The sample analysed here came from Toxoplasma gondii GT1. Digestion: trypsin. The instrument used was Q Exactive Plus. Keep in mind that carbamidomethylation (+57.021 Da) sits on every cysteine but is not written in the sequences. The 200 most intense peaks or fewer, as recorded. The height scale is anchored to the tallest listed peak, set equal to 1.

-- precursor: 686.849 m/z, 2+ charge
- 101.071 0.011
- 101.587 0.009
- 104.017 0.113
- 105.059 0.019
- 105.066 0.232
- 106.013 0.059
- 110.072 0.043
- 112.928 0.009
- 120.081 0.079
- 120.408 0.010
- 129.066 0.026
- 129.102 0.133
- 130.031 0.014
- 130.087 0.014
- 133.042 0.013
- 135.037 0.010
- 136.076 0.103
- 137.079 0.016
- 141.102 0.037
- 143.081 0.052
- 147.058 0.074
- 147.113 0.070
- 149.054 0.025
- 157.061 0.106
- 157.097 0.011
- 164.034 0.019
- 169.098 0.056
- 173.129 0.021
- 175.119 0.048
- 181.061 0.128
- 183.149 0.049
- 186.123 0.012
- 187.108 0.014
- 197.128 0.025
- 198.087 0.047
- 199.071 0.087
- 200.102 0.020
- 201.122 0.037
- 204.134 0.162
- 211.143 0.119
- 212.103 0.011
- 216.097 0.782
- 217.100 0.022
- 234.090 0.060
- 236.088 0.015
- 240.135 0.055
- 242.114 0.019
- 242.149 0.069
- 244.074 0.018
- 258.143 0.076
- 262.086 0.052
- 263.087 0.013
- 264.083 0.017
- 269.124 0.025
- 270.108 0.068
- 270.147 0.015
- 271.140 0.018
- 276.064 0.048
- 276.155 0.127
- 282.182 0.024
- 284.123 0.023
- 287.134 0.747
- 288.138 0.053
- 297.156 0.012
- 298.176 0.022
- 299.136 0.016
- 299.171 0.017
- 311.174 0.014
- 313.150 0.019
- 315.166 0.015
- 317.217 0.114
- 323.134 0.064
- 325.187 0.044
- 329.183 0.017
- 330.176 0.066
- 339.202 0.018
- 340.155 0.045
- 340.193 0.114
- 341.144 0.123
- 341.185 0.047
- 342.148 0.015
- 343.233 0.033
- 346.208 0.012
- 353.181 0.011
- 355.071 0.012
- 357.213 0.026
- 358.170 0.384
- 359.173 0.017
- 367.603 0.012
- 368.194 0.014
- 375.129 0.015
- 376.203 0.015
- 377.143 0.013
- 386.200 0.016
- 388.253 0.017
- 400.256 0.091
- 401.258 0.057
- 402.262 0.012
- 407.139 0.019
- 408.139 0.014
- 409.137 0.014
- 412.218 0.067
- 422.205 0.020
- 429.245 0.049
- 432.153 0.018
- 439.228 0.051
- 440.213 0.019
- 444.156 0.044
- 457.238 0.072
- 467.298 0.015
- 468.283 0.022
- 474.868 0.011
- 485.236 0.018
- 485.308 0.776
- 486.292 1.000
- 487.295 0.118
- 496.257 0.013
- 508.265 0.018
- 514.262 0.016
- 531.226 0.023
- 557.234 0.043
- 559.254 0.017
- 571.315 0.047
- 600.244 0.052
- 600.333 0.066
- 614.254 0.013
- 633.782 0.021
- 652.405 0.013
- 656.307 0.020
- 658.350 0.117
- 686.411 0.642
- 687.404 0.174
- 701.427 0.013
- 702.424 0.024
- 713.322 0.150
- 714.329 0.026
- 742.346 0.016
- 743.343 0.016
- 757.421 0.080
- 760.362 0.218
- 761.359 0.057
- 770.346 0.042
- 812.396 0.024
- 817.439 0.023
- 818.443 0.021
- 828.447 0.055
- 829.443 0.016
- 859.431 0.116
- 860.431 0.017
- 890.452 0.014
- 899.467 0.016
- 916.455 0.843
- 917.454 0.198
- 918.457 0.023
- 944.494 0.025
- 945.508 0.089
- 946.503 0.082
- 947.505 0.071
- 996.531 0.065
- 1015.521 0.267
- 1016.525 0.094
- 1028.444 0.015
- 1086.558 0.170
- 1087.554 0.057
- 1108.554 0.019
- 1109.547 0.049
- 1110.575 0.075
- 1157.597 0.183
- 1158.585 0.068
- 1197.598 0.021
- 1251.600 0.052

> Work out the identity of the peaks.
immonium Q = 101.071; y1-H2O = 129.102; y1-NH3 = 130.087; immonium C(cam) = 133.042; int(PA-CO) = 141.102; int(AA) = 143.081; y1 = 147.113; int(VG) = 157.097; int(PA) = 169.098; y2-H2O = 186.123; y2-NH3 = 187.108; b2-H2O = 198.087; b2-NH3 = 199.071; int(QA) = 200.102; y2 = 204.134; b2 = 216.097; b2 iso1 = 217.100; int(AAV) = 242.149; b3-H2O = 269.124; b3-NH3 = 270.108; int(QAA) = 271.140; int(CD) = 276.064; int(PAL) = 282.182; int(DPA) = 284.123; b3 = 287.134; b3 iso1 = 288.138; int(AAVG) = 299.171; y3 = 317.217; a4 = 330.176; int(PALG) = 339.202; b4-NH3 = 341.144; b4-NH3 iso1 = 342.148; b4 = 358.170; b4 iso1 = 359.173; int(VCD) = 375.129; y4 = 388.253; a5 = 429.245; int(GVCD) = 432.153; b5-H2O = 439.228; b5-NH3 = 440.213; int(CDPA) = 444.156; b5 = 457.238; y5-NH3 = 468.283; y5 = 485.308; y10++ = 508.265; b6 = 514.262; y6 = 600.333; y7-H2O = 742.346; y7 = 760.362; y7 iso1 = 761.359; y8 = 859.431; y8 iso1 = 860.431; y9 = 916.455; y9 iso1 = 917.454; y9 iso2 = 918.457; y10 = 1015.521; y10 iso1 = 1016.525; y11 = 1086.558; y11 iso1 = 1087.554; y12 = 1157.597

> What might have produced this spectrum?
SQAAVGVCDPALGK (confidence 99%)

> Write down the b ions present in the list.
b2, b3, b4, b5 and b6.